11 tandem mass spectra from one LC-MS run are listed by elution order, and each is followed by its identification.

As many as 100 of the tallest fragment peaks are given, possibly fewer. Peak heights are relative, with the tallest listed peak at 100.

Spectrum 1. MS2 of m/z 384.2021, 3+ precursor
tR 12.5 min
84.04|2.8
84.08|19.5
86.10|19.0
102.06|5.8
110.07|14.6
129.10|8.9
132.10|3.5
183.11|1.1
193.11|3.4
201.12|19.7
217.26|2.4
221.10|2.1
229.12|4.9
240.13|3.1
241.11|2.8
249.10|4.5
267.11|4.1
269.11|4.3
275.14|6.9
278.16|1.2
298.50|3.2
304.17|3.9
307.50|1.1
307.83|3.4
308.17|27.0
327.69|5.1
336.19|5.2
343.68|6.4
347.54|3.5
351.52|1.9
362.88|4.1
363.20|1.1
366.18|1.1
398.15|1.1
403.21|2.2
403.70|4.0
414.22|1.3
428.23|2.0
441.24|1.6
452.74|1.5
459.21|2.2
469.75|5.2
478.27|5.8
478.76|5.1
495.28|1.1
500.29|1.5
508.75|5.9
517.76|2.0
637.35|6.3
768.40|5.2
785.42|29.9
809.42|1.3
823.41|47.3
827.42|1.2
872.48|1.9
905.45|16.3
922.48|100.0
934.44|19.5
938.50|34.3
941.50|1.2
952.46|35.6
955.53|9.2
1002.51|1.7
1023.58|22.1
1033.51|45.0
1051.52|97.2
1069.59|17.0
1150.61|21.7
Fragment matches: 327.69 -> y5 2+; 785.42 -> y6 +M; 922.48 -> y7 +H; 308.17 -> y7 3+; 1051.52 -> y8 +E; 229.12 -> b2 +VE; 366.18 -> b3 +H; 1033.51 -> b8; 500.29 -> y4-NH3; 637.35 -> y5-NH3; 768.40 -> y6-NH3; 905.45 -> y7-NH3; 452.74 -> y7-H2O 2+; 517.76 -> y8-NH3 2+; 508.75 -> b8-NH3 2+; 201.12 -> a2; 241.11 -> int. HM-CO; 249.10 -> int. EH-H2O; 267.11 -> int. EH; 269.11 -> int. HM; 398.15 -> int. EHM; 84.04 -> imm(E-H2O); 102.06 -> imm(E); 110.07 -> imm(H)
Peptide: VEHMHSRRV (secure)
Formula: C47H79N19O13S | Theoretical neutral mass: 1149.5825 Da | Bond coverage: 5 of 8 | Protein match: Serine/threonine-protein kinase Nek6 (NEK6, Q9HC98)

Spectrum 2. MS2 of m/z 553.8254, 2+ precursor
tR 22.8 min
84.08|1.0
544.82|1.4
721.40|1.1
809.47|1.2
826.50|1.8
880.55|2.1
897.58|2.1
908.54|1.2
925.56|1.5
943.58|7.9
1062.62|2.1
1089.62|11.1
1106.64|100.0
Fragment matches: 721.40 -> y6; 826.50 -> b7; 925.56 -> b8 +V; 809.47 -> b7-NH3; 908.54 -> b8-NH3; 897.58 -> a8; 544.82 -> prec-H2O 2+; 1106.64 -> prec; 84.08 -> imm(K-NH3)
Peptide: KTRLGRNVY (probable)
Formula: C48H83N17O13 | Theoretical neutral mass: 1105.6356 Da | Bond coverage: 3 of 8 | Protein match: Protein Red (IK, Q13123)

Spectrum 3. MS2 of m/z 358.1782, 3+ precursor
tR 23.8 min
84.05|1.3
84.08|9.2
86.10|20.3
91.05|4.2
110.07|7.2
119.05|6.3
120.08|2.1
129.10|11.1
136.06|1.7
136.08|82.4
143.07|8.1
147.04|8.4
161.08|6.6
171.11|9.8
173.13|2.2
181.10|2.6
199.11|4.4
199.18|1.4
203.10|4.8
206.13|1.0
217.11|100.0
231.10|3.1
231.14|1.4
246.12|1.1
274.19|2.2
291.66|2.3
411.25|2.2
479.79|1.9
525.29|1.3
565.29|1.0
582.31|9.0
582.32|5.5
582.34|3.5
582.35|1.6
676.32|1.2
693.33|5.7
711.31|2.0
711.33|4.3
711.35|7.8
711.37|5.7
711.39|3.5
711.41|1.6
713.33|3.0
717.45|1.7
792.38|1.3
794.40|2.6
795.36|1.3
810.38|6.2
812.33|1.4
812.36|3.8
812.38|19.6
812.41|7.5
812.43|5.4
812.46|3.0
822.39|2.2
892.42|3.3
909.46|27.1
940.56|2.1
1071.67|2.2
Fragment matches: 274.19 -> y2 +RV; 411.25 -> y3 +H; 206.13 -> y3 2+; 525.29 -> y4 +N; 582.31 -> y5 +G; 291.66 -> y5 2+; 711.35 -> y6 +E; 812.41 -> y7 +T; 909.46 -> y8 +P; 565.29 -> y5-NH3; 693.33 -> y6-H2O; 794.40 -> y7-H2O; 795.36 -> y7-NH3; 892.42 -> y8-NH3; 84.05 -> imm(E-H2O); 110.07 -> imm(H); 136.08 -> imm(Y)
Peptide: YPTEGNHRV (secure)
Formula: C46H69N15O15 | Theoretical neutral mass: 1071.5098 Da | Bond coverage: 7 of 8 | Protein match: NIF3-like protein 1 (NIF3L1, Q9GZT8)

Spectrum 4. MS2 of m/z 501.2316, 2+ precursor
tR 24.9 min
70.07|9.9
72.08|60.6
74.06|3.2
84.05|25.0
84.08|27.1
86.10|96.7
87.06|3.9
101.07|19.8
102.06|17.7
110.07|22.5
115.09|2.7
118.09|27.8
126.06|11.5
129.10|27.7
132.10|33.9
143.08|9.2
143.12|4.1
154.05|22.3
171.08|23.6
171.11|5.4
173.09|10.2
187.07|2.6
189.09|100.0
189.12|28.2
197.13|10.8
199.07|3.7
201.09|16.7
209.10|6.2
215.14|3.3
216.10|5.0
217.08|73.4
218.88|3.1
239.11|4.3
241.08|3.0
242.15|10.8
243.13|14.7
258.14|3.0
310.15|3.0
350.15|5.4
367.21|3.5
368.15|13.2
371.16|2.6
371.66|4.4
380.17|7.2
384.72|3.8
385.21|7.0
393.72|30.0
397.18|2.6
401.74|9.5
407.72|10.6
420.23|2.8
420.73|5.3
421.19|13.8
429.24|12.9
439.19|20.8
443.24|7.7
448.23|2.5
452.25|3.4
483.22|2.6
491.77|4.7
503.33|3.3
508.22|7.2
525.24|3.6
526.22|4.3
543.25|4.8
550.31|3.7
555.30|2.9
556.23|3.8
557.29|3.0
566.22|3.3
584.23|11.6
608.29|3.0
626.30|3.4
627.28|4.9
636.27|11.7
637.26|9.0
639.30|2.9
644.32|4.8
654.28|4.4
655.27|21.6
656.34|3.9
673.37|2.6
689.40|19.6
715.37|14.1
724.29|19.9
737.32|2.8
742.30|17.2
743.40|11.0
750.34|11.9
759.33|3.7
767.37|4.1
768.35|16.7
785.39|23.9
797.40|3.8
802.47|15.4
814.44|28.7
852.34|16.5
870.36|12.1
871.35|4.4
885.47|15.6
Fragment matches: 132.10 -> y1 +I; 555.30 -> y5; 656.34 -> y6 +T; 785.39 -> y7 +E; 217.08 -> b2 +SE; 584.23 -> b5 +ETH; 655.27 -> b6 +A; 742.30 -> b7 +S; 870.36 -> b8 +Q; 242.15 -> y2-H2O; 243.13 -> y2-NH3; 767.37 -> y7-H2O; 768.35 -> y7-NH3; 199.07 -> b2-H2O; 566.22 -> b5-H2O; 637.26 -> b6-H2O; 724.29 -> b7-H2O; 852.34 -> b8-H2O; 189.09 -> a2; 556.23 -> a5; 627.28 -> a6; 310.15 -> int. THA; 350.15 -> int. ETH-H2O; 368.15 -> int. ETH; 397.18 -> int. THAS; 439.19 -> int. ETHA; 74.06 -> imm(T); 84.05 -> imm(E-H2O); 86.10 -> imm(L/I); 101.07 -> imm(Q); 102.06 -> imm(E); 110.07 -> imm(H)
Peptide: SEETHASQI (secure)
Formula: C40H64N12O18 | Theoretical neutral mass: 1000.4462 Da | Bond coverage: 7 of 8 | Protein match: MAD2L1-binding protein (MAD2L1BP, Q15013)

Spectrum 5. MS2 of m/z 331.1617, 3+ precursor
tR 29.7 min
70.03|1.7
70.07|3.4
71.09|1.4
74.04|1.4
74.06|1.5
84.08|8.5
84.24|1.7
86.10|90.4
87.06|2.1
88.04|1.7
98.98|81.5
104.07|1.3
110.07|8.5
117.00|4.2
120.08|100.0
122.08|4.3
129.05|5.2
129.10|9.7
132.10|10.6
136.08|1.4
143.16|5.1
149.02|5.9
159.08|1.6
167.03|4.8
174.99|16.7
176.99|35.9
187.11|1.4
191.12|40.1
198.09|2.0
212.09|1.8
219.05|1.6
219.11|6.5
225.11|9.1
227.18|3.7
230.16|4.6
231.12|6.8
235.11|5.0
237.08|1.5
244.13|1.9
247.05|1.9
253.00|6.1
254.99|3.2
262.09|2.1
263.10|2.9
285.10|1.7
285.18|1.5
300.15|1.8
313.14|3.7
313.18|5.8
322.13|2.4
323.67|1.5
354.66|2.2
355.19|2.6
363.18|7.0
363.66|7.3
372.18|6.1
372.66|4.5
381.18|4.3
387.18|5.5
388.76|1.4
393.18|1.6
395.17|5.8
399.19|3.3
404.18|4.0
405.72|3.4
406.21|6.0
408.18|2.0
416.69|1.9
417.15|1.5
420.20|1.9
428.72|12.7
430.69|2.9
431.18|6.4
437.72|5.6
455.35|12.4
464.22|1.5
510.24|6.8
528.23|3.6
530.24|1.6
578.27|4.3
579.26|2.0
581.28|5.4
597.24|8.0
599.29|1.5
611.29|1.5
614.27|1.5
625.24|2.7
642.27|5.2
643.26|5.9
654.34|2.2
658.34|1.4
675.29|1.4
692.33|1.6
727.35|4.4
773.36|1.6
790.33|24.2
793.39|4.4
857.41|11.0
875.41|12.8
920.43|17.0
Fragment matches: 132.10 -> y1 +L; 393.18 -> y3 +M(ox)N; 530.24 -> y4 +H; 658.34 -> y5 +K; 773.36 -> y6 +D; 387.18 -> y6 2+; 920.43 -> y7 +F; 219.11 -> b2 +AF; 599.29 -> b5 +DKH; 300.15 -> b5 2+; 430.69 -> b7 2+ +M(ox)N; 355.19 -> y6-CH4SO 2+; 581.28 -> b5-H2O; 191.12 -> a2; 84.08 -> imm(K-NH3); 86.10 -> imm(L/I); 87.06 -> imm(N); 88.04 -> imm(D); 110.07 -> imm(H); 120.08 -> imm(F)
Peptide: AFDKHM(ox)NL (secure)
Formula: C43H66N12O13S | Theoretical neutral mass: 990.4593 Da | Bond coverage: 6 of 7

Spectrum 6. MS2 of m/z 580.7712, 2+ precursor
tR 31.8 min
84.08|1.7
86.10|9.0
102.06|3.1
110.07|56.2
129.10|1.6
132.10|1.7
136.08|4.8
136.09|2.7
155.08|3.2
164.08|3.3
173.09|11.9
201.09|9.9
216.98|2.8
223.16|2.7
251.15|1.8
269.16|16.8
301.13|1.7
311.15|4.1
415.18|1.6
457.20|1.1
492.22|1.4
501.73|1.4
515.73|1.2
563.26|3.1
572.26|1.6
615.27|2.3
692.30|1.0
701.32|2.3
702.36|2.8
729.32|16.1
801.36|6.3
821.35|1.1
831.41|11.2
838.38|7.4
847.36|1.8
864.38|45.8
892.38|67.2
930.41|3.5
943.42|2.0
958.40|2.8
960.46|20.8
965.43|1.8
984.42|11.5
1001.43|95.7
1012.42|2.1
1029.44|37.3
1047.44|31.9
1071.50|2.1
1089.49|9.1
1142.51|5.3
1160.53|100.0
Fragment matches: 132.10 -> y1 +I; 269.16 -> y2 +H; 702.36 -> y5 +RNY; 831.41 -> y6 +E; 960.46 -> y7 +E; 1089.49 -> y8 +E; 201.09 -> b2 +AE; 615.27 -> b5 +EER; 729.32 -> b6 +N; 892.38 -> b7 +Y; 1029.44 -> b8 +H; 251.15 -> y2-H2O; 943.42 -> y7-NH3; 1071.50 -> y8-H2O; 1012.42 -> b8-NH3; 173.09 -> a2; 701.32 -> a6; 864.38 -> a7; 572.26 -> prec-NH3 2+; 1160.53 -> prec; 301.13 -> int. YH; 563.26 -> int. ERNY; 86.10 -> imm(L/I); 102.06 -> imm(E); 110.07 -> imm(H); 136.08 -> imm(Y)
Peptide: AEEERNYHI (secure)
Formula: C49H73N15O18 | Theoretical neutral mass: 1159.5258 Da | Bond coverage: 8 of 8 | Protein match: Unconventional myosin-Va (MYO5A, Q9Y4I1)

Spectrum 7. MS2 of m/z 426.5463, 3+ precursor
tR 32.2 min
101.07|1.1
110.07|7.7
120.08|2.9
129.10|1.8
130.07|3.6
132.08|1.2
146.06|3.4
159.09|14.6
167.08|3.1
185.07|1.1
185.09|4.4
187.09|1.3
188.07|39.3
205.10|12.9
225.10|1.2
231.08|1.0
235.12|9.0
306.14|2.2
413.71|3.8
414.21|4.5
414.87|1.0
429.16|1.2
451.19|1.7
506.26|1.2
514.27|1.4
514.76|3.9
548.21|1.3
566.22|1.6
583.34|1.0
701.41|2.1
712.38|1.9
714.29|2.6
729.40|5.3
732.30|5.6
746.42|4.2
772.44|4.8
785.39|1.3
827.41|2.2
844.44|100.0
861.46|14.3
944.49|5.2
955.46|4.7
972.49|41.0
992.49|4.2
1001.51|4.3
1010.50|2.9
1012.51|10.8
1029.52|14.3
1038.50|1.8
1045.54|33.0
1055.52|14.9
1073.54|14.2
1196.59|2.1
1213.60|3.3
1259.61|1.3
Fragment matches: 205.10 -> y1 +W; 306.14 -> y2 +T; 729.40 -> b6; 972.49 -> b8 +DQ; 1073.54 -> b9 +T; 187.09 -> y1-H2O; 583.34 -> b5-NH3; 712.38 -> b6-NH3; 827.41 -> b7-NH3; 413.71 -> b7-H2O 2+; 414.21 -> b7-NH3 2+; 955.46 -> b8-NH3; 1055.52 -> b9-H2O; 701.41 -> a6; 944.49 -> a8; 1045.54 -> a9; 101.07 -> imm(Q); 159.09 -> imm(W)
Peptide: RLRSSEDQTW (probable)
Formula: C53H84N18O19 | Theoretical neutral mass: 1276.6160 Da | Bond coverage: 3 of 9 | Protein match: Zinc finger CCCH domain-containing protein 7B (ZC3H7B, Q9UGR2)

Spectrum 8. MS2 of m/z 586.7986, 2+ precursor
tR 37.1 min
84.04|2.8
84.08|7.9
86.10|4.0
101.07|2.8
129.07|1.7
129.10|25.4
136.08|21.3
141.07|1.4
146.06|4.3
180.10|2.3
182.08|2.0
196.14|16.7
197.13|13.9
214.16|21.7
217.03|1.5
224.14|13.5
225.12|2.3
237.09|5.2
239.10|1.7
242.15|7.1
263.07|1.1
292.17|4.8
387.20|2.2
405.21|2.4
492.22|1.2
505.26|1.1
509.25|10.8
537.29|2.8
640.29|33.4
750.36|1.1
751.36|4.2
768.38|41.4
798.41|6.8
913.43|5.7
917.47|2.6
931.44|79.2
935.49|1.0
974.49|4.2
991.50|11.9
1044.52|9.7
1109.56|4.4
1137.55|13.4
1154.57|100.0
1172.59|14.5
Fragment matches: 182.08 -> y1 +Y; 239.10 -> y2 +G; 509.25 -> y4 +RN; 640.29 -> y5 +M; 768.38 -> y6 +K; 931.44 -> y7 +Y; 1044.52 -> y8 +L; 242.15 -> b2 +QL; 405.21 -> b3 +Y; 492.22 -> y4-NH3; 751.36 -> y6-NH3; 224.14 -> b2-H2O; 225.12 -> b2-NH3; 387.20 -> b3-H2O; 917.47 -> b7-NH3; 974.49 -> b8-NH3; 101.07 -> a1; 214.16 -> a2; 1172.59 -> prec; 292.17 -> int. YK; 84.04 -> imm(Q-NH3); 84.08 -> imm(K-NH3); 86.10 -> imm(L/I); 136.08 -> imm(Y)
Peptide: QLYKMRNGY (secure)
Formula: C52H81N15O14S | Theoretical neutral mass: 1171.5808 Da | Bond coverage: 7 of 8 | Protein match: Proteasome subunit beta type-2 (PSMB2, P49721)

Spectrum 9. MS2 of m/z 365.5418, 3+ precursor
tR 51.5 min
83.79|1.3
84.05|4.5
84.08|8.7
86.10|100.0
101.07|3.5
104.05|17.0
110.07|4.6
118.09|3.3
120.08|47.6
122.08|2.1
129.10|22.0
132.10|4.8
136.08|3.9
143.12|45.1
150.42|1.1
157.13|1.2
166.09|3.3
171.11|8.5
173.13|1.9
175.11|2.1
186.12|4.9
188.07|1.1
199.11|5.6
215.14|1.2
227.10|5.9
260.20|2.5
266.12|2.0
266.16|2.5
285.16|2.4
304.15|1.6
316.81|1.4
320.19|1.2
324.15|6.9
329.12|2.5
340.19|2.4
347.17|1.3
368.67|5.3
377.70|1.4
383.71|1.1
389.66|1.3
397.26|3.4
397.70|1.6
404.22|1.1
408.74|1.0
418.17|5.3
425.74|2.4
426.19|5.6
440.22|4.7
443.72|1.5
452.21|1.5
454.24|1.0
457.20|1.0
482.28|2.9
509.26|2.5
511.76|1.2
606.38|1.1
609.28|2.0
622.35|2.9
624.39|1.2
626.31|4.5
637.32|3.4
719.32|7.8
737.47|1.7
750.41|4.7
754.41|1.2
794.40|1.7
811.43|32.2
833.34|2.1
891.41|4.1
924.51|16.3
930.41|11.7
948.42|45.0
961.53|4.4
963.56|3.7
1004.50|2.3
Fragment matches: 118.09 -> y1 +V; 175.11 -> y2 +G; 440.22 -> y4 +HQ; 626.31 -> y5 +W; 754.41 -> y6 +K; 377.70 -> y6 2+; 811.43 -> y7 +G; 924.51 -> y8 +I; 171.11 -> b2 +GL; 285.16 -> y3-H2O; 609.28 -> y5-NH3; 794.40 -> y7-NH3; 397.70 -> y7-NH3 2+; 454.24 -> y8-NH3 2+; 143.12 -> a2; 186.12 -> int. GK; 266.12 -> int. HQ; 324.15 -> int. WH; 452.21 -> int. WHQ; 509.26 -> int. GKWH; 84.05 -> imm(Q-NH3); 84.08 -> imm(K-NH3); 86.10 -> imm(L/I); 101.07 -> imm(Q); 110.07 -> imm(H)
Peptide: GLIGKWHQGV (secure)
Formula: C51H79N15O12 | Theoretical neutral mass: 1093.6033 Da | Bond coverage: 7 of 9 | Protein match: Arylsulfatase D (ARSD, P51689)

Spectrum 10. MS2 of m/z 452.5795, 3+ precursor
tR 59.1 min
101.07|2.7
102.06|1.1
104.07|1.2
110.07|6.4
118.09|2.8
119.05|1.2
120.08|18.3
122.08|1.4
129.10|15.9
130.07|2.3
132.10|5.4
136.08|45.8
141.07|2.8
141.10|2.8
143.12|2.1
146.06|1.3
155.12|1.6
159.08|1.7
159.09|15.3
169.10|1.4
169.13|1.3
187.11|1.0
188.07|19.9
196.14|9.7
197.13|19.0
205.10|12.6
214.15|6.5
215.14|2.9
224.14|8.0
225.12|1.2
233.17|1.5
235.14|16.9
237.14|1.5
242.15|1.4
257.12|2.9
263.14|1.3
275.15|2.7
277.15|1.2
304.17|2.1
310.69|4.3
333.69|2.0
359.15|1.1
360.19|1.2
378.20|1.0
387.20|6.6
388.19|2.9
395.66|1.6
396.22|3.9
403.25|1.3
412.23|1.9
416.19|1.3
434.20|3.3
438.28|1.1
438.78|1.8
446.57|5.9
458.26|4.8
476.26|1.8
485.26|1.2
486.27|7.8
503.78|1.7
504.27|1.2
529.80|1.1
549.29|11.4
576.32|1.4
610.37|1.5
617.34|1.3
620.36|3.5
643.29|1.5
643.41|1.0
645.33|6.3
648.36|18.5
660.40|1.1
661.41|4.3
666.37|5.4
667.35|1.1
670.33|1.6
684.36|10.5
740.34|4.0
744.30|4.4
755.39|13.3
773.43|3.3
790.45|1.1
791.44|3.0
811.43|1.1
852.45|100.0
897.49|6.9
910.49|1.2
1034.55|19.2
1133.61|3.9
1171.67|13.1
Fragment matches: 205.10 -> y1 +W; 304.17 -> y2 +V; 684.36 -> y5 +SRH; 755.39 -> y6 +A; 378.20 -> y6 2+; 852.45 -> y7 +P; 476.26 -> y8 2+ +V; 242.15 -> b2 +QL; 576.32 -> b10 2+; 224.14 -> b2-H2O; 225.12 -> b2-NH3; 387.20 -> b3-H2O; 388.19 -> b3-NH3; 486.27 -> b4-H2O; 897.49 -> b8-H2O; 1034.55 -> b9-H2O; 1133.61 -> b10-H2O; 101.07 -> a1; 214.15 -> a2; 446.57 -> prec-H2O 3+; 141.07 -> int. AS-H2O; 141.10 -> int. PA-CO; 159.08 -> int. AS; 169.10 -> int. PA; 169.13 -> int. VP-CO; 197.13 -> int. VP; 235.14 -> int. YV-CO; 237.14 -> int. HV; 263.14 -> int. YV; 277.15 -> int. LY; 360.19 -> int. YVP; 412.23 -> int. PASR; 549.29 -> int. PASRH; 648.36 -> int. PASRHV; 110.07 -> imm(H); 136.08 -> imm(Y); 159.09 -> imm(W)
Peptide: QLYVPASRHVW (secure)
Formula: C64H94N18O15 | Theoretical neutral mass: 1354.7146 Da | Bond coverage: 7 of 10 | Protein match: Ubiquitin-protein ligase E3C (UBE3C, Q15386)

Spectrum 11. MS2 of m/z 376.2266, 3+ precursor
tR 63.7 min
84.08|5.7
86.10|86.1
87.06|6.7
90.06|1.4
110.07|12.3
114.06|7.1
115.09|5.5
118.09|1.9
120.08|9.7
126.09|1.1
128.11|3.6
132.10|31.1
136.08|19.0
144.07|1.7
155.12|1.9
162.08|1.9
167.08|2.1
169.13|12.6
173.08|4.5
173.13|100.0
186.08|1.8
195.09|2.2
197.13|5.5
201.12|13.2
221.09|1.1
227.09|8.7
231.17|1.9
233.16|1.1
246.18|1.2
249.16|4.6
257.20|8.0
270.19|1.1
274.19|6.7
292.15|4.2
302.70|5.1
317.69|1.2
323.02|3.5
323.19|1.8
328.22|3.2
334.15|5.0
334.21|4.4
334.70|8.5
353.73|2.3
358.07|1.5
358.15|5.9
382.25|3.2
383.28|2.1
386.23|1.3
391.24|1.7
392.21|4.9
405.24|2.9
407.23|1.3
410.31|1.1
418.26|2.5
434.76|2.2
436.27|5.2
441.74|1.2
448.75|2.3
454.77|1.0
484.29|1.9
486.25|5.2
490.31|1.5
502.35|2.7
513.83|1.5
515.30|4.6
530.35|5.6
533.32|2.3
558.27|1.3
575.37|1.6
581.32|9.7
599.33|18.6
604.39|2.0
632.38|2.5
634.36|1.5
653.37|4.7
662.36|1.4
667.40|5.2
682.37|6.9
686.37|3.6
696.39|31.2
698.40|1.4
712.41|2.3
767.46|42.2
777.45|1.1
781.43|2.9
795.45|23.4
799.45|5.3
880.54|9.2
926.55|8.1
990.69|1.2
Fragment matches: 132.10 -> y1 +I; 231.17 -> y2 +V; 328.22 -> y3 +P; 353.73 -> y6 2+ +HKL; 382.25 -> y7 2+ +G; 926.55 -> y8 +Y; 201.12 -> b2 +SL; 558.27 -> b5 +YGH; 686.37 -> b6 +K; 799.45 -> b7 +L; 448.75 -> b8 2+ +P; 781.43 -> b7-H2O; 173.13 -> a2; 169.13 -> int. PV-CO; 195.09 -> int. GH; 197.13 -> int. PV; 221.09 -> int. YG; 323.19 -> int. GHK; 358.15 -> int. YGH; 436.27 -> int. GHKL; 486.25 -> int. YGHK; 84.08 -> imm(K-NH3); 86.10 -> imm(L/I); 110.07 -> imm(H); 136.08 -> imm(Y)
Peptide: SLYGHKLPVI (secure)
Formula: C54H87N13O13 | Theoretical neutral mass: 1125.6546 Da | Bond coverage: 8 of 9 | Protein match: WD repeat-containing protein 3 (WDR3, Q9UNX4)

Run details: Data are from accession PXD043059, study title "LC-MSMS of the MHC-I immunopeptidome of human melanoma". The sample originates from Homo sapiens. The sample: extract: MHC class I immunoprecipitated peptides. No protease was added before measurement. Data acquired on orbitrap.